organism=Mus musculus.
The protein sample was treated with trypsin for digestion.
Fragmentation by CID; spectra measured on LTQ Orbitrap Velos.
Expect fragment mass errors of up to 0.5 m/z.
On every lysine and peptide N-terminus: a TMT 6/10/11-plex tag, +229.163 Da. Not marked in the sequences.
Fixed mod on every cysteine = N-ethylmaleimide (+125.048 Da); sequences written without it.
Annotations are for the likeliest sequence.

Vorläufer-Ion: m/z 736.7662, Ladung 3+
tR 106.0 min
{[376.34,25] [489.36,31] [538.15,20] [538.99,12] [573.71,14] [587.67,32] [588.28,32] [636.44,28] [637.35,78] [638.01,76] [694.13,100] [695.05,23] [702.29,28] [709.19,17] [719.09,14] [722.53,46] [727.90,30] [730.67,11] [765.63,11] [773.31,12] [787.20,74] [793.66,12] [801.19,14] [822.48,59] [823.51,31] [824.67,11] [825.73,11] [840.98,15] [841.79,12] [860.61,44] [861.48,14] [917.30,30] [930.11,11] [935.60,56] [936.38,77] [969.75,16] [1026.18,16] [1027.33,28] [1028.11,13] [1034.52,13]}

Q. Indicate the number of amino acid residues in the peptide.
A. 12 amino acid residues.

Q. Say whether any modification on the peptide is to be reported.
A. No, nothing to report.

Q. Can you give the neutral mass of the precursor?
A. 2207.277 Da; that is (m/z − 1.00728) times 3.

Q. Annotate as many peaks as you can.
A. 376.34 [y1 +K] | 489.36 [y2 +L] | 636.44 [y3 +F] | 765.63 [y4 +E] | 822.48 [y5 +G] | 935.60 [y6 +L] | 1034.52 [y7 +V] | 637.35 [b6^2] | 694.13 [b7^2 +L] | 722.53 [b8^2 +G] | 787.20 [b9^2 +E] | 860.61 [b10^2 +F] | 917.30 [b11^2 +L] | 823.51 [y5 iso1]

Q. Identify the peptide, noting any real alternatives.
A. KMCEVVLGEFLK
Confidence in the match: 99%

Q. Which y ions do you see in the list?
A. y1, y2, y3, y4, y5, y6 and y7.

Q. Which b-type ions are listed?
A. b6, b7, b8, b9, b10 and b11.

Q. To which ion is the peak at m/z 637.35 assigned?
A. m/z 637.35 = b6^2; the first 6 residues (KMCEVV), charge 2+.